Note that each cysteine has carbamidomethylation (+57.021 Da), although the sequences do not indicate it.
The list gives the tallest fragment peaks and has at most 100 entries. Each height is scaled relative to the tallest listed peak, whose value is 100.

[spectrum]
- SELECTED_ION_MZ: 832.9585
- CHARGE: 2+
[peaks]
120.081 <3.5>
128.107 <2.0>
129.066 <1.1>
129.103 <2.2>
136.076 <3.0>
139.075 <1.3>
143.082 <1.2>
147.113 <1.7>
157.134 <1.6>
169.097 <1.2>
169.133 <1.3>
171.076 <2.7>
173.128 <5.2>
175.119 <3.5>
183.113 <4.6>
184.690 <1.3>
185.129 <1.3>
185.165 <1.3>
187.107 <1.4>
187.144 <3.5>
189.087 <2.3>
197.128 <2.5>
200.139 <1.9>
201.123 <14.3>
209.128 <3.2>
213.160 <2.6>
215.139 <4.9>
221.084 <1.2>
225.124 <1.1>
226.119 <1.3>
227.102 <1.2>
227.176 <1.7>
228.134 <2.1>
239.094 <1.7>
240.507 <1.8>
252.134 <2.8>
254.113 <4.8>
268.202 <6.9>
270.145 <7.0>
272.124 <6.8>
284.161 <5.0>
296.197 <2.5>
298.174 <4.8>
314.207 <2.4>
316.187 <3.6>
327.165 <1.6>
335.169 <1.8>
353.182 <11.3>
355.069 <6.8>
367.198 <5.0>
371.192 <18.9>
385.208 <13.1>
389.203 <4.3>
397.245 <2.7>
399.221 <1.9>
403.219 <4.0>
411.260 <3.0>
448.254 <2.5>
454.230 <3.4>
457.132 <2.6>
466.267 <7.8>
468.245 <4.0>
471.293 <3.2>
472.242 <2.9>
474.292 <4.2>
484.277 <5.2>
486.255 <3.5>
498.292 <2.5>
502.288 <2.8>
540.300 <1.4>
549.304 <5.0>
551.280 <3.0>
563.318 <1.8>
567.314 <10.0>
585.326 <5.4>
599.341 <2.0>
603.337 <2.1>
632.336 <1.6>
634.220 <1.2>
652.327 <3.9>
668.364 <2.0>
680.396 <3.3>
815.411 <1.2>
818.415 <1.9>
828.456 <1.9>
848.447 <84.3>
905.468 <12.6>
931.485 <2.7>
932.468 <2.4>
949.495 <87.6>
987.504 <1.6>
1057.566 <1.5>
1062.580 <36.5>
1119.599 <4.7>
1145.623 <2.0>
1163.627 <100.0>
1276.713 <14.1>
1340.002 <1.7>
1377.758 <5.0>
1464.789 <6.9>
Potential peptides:
#1 VTSTITITPVTTSSTR - 99%
Mods: none | Formula: C70H125N19O27 | Calculated monoisotopic mass: 1663.8992 Da | Precursor mass error: +1.9 ppm | Intensity explained: 70% | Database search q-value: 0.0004 | Species: Mus musculus | Neutral mass: 1663.902 Da
Peaks accounted for:
- y11, 1163.627
- y9, 949.495
- y8, 848.447
- y10, 1062.580
- b4-H2O, 371.192
- b2, 201.123
- y12, 1276.713
- b3-H2O, 270.145
- y14, 1464.789
- b6-H2O, 585.326
- a2, 173.128
- b5-H2O, 484.277
- y13, 1377.758
- TI internal, 215.139
- TPV internal, 298.174
- b2-H2O, 183.113
- b4, 389.203
- a5, 474.292
- TSTI internal, 403.219
- y6, 652.327
- TIT internal, 316.187
- PVTTS internal, 486.255
- y1, 175.119
- TI-CO internal, 187.144
- ITPV internal, 411.260
- y5, 551.280
- b5, 502.288
- y9-H2O, 931.485
- TS-H2O internal, 171.076
- PV internal, 197.128
- y9-NH3, 932.468
- TS internal, 189.087
- b6, 603.337
- y11-H2O, 1145.623
- TPVT internal, 399.221
- PV-CO internal, 169.133

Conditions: Species listed for the study: Homo sapiens and Mus musculus. Conditions of this sample: strain: C2 myotubes; material: myotube lysate pull-down eluate (gel band). Cleavage enzyme: trypsin. Analysis was carried out on Q Exactive. Peaks come from MaxQuant's processed lists, in which most multiply charged fragments are given as 1+.